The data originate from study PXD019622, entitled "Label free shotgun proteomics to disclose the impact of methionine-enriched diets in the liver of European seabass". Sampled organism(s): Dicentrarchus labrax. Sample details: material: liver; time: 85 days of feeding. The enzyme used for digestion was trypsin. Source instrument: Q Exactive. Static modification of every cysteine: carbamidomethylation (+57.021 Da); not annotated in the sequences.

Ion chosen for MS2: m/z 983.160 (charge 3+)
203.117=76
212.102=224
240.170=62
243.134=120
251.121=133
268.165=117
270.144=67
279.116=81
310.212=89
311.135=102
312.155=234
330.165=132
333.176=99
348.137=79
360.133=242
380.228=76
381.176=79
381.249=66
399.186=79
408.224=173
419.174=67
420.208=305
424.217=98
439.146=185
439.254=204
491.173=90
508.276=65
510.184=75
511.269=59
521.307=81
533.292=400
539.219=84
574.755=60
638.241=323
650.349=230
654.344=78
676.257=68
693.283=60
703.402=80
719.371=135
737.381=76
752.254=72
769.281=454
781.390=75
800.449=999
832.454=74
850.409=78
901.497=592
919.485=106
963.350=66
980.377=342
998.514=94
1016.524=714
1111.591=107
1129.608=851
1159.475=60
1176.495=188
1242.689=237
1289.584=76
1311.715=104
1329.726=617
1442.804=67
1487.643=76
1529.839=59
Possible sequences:
- FMCAQMPNPVLESISIIDTPGILSGEK (high, 99%)
Modified residues: only the fixed ones; Chemical formula: C129H211N31O41S3; Calculated monoisotopic mass: 2946.4541 Da; Intensity explained: 84%; Cleavages seen: 20 of 26; Precursor neutral mass: 2946.458 Da; Order not fixed by the main ion series: F1-M2, P7-N8, P9-V10, G21-I22, G25-K27
Peak assignments: 212.10 = internal-PN; 243.13 = internal-LE; 251.12 = a2; 268.17 = internal-PGI; 279.12 = b2; 310.21 = internal-PVL; 312.16 = internal-LES-H2O; 330.17 = internal-LES; 333.18 = y3; 360.13 = internal-CAQ; 381.25 = internal-PGIL; 408.22 = internal-PNPV; 420.21 = y4; 439.15 = b3; 439.25 = internal-PVLE; 491.17 = internal-MCAQ; 510.18 = b4; 521.31 = internal-PNPVL; 533.29 = y5; 638.24 = b5; 650.35 = internal-PNPVLE; 703.40 = y7; 752.25 = b6-NH3; 769.28 = b6; 800.45 = y8; 901.50 = y9; 963.35 = b8-NH3; 980.38 = b8; 998.51 = y10-H2O; 1016.52 = y10; 1111.59 = y11-H2O; 1129.61 = y11; 1159.48 = b10-NH3; 1176.50 = b10; 1242.69 = y12; 1289.58 = b11; 1311.72 = y13-H2O; 1329.73 = y13; 1442.80 = y14; 1487.64 = b13-H2O; 1529.84 = y15